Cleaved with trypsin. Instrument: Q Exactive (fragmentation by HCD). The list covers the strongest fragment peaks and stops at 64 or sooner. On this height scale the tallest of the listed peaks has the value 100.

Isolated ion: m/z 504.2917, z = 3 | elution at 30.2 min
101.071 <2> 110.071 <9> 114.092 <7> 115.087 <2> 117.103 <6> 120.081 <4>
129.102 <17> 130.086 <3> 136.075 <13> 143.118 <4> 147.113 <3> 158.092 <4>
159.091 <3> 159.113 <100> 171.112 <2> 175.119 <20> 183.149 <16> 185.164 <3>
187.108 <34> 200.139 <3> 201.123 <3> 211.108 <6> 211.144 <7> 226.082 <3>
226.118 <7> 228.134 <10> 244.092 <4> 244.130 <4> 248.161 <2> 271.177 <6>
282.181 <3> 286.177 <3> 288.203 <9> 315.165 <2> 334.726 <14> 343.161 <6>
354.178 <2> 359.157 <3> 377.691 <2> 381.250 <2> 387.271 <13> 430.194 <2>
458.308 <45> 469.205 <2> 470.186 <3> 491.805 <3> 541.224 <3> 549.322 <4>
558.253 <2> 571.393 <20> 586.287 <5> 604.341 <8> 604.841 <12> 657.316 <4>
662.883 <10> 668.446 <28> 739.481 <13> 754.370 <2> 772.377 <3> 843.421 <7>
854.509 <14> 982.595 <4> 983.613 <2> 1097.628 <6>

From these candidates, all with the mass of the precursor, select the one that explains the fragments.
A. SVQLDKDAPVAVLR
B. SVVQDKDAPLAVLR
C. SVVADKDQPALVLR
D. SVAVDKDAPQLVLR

Chosen: B (SVVQDKDAPLAVLR). b and y ions matched to peaks: 7 for A, 18 for B, 10 for C and 5 for D.

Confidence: very high
Peaks accounted for:
175.119	y1+
288.203	y2+
387.271	y3+
458.308	y4+
571.393	y5+
668.446	y6+
334.726	y6++
739.481	y7+
854.509	y8+
982.595	y9+
491.805	y9++
1097.628	y10+
549.322	y10++
662.883	y12++
187.108	b2+
286.177	b3+
772.377	b7+
843.421	b8+
158.092	y1-NH3+
271.177	y2-NH3+
604.341	y11-H2O++
604.841	y11-NH3++
754.370	b7-H2O+
377.691	b7-H2O++
159.113	a2+
143.118	int(AV-CO)
171.112	int(AV)
183.149	int(PL-CO)
200.139	int(VQ-CO)
211.144	int(PL)
228.134	int(VQ)
244.092	int(QD)
244.130	int(DK)
282.181	int(APL)
315.165	int(KDA)
343.161	int(VQD)
359.157	int(DKD)
381.250	int(PLAV)
430.194	int(DKDA)
101.071	immonium Q